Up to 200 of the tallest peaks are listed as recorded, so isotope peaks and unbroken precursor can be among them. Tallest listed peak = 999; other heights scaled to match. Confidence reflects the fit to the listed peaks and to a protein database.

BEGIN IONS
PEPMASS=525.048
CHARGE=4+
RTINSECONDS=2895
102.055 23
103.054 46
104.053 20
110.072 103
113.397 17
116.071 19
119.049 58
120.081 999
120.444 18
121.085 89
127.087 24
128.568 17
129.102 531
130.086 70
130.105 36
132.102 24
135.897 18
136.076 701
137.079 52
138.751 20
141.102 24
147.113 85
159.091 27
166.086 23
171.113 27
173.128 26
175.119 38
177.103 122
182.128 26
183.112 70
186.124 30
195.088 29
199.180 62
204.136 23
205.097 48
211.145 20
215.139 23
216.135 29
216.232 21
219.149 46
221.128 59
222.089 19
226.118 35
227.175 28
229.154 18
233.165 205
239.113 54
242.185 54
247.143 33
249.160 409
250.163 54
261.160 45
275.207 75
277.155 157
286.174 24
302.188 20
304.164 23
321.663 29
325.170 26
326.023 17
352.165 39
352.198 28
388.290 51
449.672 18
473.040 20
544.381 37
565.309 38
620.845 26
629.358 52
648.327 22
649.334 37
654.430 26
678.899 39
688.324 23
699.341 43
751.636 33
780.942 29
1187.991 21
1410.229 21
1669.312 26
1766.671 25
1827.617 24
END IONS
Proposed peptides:
#1 YLLFGFVNNDKEIGVLKK (90%)
Formula: C100H157N23O26 | Intensity explained: 74% | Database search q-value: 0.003 | Observed mass: 2096.163 Da | Residues whose order the peaks leave open: Y1-L2, L3-F4, G5-F6, N8-I13, G14-V15
Peaks accounted for:
102.055  immonium E
120.081  immonium F
121.085  immonium F 13C
129.102  y1-H2O
130.086  y1-NH3
130.105  y1-H2O 13C
136.076  immonium Y
137.079  immonium Y 13C
147.113  y1
171.113  internal IG
177.103  internal FG-CO
182.128  y5^3
199.180  internal LL-CO
205.097  internal FG
219.149  internal FV-CO
227.175  internal LL
233.165  internal LF-CO
242.185  internal LK
247.143  internal FV
249.160  a2
250.163  a2 13C
261.160  internal LF
275.207  y2
277.155  b2
304.164  internal GFV
352.165  internal FGF
388.290  y3
544.381  y5
620.845  y11-NH3^2
629.358  y11^2
678.899  y12^2
780.942  y14^2

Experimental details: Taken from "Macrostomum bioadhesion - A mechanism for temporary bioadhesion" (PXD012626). The sample under study is from Macrostomum lignano. Recorded for this sample: strain: DV1. Enzymatic digestion was performed using trypsin. Acquisition details: instrument Q Exactive, fragmentation HCD.